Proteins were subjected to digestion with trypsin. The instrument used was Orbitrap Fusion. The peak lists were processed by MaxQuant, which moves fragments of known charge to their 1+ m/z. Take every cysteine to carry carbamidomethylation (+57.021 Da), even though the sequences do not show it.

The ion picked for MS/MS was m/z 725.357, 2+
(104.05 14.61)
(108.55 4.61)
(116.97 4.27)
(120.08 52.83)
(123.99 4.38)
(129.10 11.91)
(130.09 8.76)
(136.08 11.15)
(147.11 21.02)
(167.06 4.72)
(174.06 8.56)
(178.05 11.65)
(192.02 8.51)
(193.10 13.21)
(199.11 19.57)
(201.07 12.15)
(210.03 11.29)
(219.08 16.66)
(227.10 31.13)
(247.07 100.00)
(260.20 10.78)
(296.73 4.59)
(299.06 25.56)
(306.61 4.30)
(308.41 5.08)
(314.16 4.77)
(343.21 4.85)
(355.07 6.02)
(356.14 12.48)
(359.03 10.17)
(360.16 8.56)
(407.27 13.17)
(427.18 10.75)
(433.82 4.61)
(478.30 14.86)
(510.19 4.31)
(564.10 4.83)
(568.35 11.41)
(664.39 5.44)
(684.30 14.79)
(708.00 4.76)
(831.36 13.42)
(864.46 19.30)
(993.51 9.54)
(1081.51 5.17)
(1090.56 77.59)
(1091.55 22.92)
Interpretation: MDLPEEAWAFIK
Confidence: 99%
Other contenders: none
Explained intensity: 67%
Bond coverage: 9 of 11
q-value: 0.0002
Peaks accounted for: {"immonium M": 104.05, "immonium F": 120.08, "y1-18": 129.10, "y1-17": 130.09, "y1": 147.11, "int. PE-28": 199.11, "a2": 219.08, "int. PE": 227.10, "b2": 247.07, "y2": 260.20, "int. PEE": 356.14, "b3": 360.16, "y3": 407.27, "int. PEEA": 427.18, "y4": 478.30, "y5": 664.39, "int. PEEAWA": 684.30, "y7": 864.46, "y8": 993.51, "y9": 1090.56}